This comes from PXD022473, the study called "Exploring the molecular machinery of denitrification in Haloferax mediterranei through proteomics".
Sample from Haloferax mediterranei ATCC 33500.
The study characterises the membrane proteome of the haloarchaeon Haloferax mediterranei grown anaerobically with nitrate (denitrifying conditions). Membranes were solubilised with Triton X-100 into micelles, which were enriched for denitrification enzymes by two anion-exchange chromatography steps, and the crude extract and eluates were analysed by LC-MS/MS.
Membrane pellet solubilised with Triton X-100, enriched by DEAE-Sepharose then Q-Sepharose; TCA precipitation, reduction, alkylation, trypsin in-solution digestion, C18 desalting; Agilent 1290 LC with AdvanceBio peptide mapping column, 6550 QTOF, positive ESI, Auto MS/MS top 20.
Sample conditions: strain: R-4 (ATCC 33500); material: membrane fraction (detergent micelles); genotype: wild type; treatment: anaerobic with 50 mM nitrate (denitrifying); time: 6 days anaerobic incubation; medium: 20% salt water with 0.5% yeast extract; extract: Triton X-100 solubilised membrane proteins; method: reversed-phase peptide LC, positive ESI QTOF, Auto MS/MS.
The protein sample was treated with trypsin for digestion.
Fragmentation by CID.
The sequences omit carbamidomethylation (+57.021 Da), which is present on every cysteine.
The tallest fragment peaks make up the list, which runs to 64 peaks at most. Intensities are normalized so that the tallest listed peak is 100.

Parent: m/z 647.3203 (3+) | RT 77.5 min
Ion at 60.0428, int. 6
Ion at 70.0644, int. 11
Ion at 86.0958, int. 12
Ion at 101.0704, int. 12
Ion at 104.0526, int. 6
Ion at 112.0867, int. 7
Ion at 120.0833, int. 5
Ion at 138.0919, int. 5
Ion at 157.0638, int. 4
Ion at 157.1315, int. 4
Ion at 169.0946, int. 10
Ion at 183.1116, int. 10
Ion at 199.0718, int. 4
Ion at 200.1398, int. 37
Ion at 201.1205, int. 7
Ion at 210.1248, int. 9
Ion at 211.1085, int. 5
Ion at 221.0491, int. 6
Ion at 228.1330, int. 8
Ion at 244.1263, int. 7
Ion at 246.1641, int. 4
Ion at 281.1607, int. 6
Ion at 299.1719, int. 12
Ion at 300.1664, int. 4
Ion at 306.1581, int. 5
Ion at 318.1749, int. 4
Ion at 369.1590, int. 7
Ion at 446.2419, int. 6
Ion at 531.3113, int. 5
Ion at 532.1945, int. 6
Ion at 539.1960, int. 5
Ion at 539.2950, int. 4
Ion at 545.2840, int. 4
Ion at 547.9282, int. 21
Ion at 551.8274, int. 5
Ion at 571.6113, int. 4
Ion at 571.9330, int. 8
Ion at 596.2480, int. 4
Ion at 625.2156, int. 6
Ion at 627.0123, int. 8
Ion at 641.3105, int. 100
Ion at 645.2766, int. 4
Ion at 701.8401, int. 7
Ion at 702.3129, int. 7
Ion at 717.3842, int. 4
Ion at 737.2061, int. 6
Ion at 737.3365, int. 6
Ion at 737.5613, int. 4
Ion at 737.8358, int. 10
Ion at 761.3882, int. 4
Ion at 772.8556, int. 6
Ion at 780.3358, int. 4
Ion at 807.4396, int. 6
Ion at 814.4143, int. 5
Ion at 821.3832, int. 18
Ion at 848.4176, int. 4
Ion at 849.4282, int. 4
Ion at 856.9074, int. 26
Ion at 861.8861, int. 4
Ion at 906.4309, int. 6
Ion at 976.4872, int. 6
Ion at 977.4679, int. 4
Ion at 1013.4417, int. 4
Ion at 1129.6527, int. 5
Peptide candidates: no reliable match